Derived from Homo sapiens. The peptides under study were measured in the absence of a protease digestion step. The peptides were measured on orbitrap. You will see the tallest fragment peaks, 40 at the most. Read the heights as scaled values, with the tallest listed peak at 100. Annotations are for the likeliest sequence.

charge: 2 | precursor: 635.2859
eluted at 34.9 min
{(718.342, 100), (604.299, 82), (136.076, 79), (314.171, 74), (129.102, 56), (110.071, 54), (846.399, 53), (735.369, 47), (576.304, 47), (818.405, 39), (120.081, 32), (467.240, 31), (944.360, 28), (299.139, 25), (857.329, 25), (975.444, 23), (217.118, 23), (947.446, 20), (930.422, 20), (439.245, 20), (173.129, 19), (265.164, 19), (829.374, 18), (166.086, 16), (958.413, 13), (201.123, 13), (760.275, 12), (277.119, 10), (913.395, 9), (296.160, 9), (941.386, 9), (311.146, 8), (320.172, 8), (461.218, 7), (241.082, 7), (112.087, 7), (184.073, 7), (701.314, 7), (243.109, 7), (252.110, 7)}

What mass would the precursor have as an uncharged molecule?
1268.557 Da [(m/z − 1.00728) × 2].

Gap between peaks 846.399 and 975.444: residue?
Peak-to-peak difference 129.045; matches glutamate (E), residue mass 129.043.

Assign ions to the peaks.
166.086: y1 | 320.172: b2 | 467.240: b3 | 604.299: b4 | 718.342: b5 | 846.399: b6 | 975.444: b7 | 277.119: y2-H2O | 701.314: b5-NH3 | 829.374: b6-NH3 | 958.413: b7-NH3 | 439.245: a3 | 576.304: a4 | 818.405: a6 | 947.446: a7 | 243.109: internal-NQ | 252.110: internal-HN | 110.071: H immonium | 112.087: R-NH3 immonium | 120.081: F immonium | 136.076: Y immonium

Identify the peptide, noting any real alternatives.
{"RYFHNQEEF": "99%"}